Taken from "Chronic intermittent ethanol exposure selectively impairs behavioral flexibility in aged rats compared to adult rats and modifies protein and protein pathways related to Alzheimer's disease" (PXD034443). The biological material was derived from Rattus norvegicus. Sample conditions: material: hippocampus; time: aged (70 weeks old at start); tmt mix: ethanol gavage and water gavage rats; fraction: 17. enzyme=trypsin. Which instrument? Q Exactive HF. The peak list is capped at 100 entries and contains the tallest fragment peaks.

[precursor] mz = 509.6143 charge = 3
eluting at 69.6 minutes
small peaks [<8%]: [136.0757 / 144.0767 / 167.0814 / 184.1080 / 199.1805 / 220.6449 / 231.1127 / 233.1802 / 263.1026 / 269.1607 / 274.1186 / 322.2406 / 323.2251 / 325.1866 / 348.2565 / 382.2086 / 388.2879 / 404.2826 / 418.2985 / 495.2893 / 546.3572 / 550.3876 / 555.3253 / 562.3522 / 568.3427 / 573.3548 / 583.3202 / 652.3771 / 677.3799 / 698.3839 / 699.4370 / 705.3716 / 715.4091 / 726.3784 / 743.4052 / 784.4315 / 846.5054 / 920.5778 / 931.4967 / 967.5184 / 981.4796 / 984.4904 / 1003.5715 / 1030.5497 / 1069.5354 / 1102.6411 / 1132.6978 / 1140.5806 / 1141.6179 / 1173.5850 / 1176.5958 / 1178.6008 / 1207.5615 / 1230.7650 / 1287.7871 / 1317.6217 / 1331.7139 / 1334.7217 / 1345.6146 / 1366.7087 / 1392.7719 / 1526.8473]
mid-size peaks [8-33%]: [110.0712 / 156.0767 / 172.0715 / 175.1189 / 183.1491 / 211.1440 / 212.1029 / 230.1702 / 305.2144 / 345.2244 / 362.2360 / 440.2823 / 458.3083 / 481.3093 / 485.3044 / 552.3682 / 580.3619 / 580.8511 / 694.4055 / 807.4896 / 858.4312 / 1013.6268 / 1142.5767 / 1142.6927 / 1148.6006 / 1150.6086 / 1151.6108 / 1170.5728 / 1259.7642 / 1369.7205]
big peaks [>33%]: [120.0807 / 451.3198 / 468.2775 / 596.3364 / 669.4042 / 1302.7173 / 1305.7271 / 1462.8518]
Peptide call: (tmtpro)-YQFDPNLGIR, very strong, 99%
Matched intensity: 36%; Bond coverage: 7 of 9; Residues whose order the peaks leave open: P5-N6, G8-I9
Identified fragments: 120.08 -> F immonium, 136.08 -> Y immonium, 175.12 -> y1+, 305.21 -> whole tag, 325.19 -> int PNL, 345.22 -> y3+, 382.21 -> int PNLG, 440.28 -> a1+, 458.31 -> y4+, 468.28 -> b1+, 495.29 -> int PNLGI, 555.33 -> y5-NH3+, 568.34 -> a2+, 596.34 -> b2+, 652.38 -> y6-NH3+, 669.40 -> y6+, 715.41 -> a3+, 726.38 -> b3-NH3+, 743.41 -> b3+, 784.43 -> y7+, 858.43 -> b4+, 931.50 -> y8+, 1069.54 -> b6+